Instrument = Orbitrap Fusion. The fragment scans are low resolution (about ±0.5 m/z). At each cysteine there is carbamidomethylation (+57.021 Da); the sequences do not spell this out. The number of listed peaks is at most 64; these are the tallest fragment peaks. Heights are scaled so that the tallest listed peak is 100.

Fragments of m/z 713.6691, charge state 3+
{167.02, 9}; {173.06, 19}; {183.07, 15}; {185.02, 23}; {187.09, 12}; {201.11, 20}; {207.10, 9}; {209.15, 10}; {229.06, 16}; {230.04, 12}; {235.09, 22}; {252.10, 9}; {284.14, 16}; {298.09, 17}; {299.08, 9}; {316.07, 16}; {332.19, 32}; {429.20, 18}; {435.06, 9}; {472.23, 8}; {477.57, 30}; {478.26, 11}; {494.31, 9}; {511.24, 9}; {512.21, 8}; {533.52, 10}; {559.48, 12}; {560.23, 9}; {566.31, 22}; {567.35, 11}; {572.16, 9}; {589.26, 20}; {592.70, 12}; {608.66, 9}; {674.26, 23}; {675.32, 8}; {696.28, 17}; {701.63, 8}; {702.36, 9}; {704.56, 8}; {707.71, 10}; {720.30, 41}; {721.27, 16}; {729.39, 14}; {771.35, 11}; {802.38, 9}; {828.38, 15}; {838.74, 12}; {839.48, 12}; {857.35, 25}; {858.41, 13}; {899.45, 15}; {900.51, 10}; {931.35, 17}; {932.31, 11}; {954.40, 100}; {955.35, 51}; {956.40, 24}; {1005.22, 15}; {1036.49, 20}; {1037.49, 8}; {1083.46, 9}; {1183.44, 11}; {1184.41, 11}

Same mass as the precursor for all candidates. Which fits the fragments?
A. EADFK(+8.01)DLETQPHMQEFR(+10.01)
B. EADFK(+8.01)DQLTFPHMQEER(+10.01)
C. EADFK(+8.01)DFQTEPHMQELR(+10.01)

Option A, EADFK(+8.01)DLETQPHMQEFR(+10.01). Matched b and y ions by option: 19 for A, 13 for B and 8 for C.

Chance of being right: 0.99
Interpreted peaks: y7 954.40 | y7 isotope 955.35 | y5 720.30 | y2 332.19 | y6 857.35 | y1 185.02 | y4 589.26 | b2 201.11 | a2 173.06 | y6 2+ 429.20 | b3-H2O 298.09 | b6-H2O 696.28 | y5 isotope 721.27 | b3 316.07 | b2-H2O 183.07 | y6 isotope 858.41 | y9 1183.44 | y12 2+ 771.35 | precursor-H2O 3+ 707.71